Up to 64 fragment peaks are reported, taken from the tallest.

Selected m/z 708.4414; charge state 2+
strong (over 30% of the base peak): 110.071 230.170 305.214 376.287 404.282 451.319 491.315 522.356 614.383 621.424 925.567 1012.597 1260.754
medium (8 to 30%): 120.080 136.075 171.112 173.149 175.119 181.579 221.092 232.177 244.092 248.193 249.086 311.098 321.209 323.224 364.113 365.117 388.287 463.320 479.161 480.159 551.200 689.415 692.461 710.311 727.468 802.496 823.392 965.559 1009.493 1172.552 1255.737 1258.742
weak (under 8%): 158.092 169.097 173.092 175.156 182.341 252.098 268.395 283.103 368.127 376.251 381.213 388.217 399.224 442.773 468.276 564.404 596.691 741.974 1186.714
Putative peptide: [TMTpro]-VSPTLYK[TMTpro] 0.99
Modified residues: a TMTpro tag on the N-terminus and a TMTpro tag on K7; Calculated mass: 1414.8681 Da; Precursor mass error: +0.1 ppm; Intensity explained: 42%; Backbone bonds with an ion: 5 of 6; Source protein: Cullin-4A (Cul4a, Q3TCH7); Residues: 98-104; Neutral mass: 1414.868 Da; Stretches of unproven order: P3-T4
What each peak is:
ion	m/z
y1 +K[TMTpro]	451.319
y2 +Y	614.383
y3 +L	727.468
y5 +PT	925.567
y6 +S	1012.597
b1 +[TMTpro]-V	404.282
b2 +S	491.315
b4 +PT	689.415
b5 +L	802.496
b6 +Y	965.559
a1	376.287
a2	463.320
int SPTL	399.224
immonium Y	136.075
intact tag	305.214

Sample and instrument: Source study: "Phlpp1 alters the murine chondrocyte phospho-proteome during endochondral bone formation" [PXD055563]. The specimen is from Mus musculus. The sample: material: chondrocytes; extract: total protein (unenriched); fraction: 05. Digestion: trypsin. The spectra were recorded on Orbitrap Fusion Lumos.